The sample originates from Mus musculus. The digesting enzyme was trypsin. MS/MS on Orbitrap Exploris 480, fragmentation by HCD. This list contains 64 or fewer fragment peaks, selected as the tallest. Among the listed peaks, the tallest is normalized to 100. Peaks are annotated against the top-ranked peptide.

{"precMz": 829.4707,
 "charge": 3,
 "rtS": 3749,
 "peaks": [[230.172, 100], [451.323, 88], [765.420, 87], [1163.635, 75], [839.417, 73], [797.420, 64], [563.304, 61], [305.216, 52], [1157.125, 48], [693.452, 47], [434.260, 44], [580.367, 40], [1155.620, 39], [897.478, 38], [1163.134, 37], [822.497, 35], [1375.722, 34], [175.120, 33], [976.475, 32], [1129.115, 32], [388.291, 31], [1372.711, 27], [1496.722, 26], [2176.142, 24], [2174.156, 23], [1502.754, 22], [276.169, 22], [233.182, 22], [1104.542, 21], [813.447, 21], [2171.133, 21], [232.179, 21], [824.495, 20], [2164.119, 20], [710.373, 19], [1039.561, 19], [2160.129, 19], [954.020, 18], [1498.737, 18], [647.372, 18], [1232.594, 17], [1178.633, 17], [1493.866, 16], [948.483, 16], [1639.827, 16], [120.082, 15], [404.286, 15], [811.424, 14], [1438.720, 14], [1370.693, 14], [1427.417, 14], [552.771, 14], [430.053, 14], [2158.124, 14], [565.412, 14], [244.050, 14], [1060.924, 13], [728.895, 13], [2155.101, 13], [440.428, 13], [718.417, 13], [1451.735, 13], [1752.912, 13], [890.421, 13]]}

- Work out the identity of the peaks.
  451.323  y1
580.367  y2
693.452  y3
822.497  y4
824.495  y8^2+
434.260  b1
563.304  b2
710.373  b3
839.417  b4
976.475  b5
1104.542  b6
552.771  b6^2+
1232.594  b7
897.478  b9^2+
954.020  b10^2+
811.424  a4
948.483  a5
120.082  F immonium
305.216  cleaved tag

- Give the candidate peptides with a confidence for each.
  [TMTpro]-EEFEHQQK[TMTpro]ELEK[TMTpro]
Probability correct: 0.99
Could also be: none close

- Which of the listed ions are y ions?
  y1, y2, y3, y4 and y8.

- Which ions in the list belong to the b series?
  b1, b2, b3, b4, b5, b6, b7, b9 and b10.

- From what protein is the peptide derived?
  Heat shock cognate 71 kDa protein (Hspa8, P63017), residues 590 to 601.